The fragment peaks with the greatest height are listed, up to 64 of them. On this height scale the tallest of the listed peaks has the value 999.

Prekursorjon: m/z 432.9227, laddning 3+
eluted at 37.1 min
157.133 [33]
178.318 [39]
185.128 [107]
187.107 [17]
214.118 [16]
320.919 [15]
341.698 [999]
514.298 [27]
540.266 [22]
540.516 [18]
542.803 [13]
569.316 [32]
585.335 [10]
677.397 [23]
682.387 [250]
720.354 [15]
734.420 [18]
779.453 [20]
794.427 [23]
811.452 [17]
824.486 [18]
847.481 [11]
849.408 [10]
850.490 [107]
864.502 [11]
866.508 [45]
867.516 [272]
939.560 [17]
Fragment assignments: 542.803 is y10(2+), 939.560 is c9
Top hit: VLQPAIDKGDIK
Estimated probability: 0.60

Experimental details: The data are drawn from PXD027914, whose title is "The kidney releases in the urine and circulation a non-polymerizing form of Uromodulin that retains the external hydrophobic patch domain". Conditions of this sample: organism: Homo sapiens; method: Orbitrap Fusion Lumos, trypsin digest, EThcD. Enzymatic digestion was performed using trypsin. Fragmentation method: EThcD.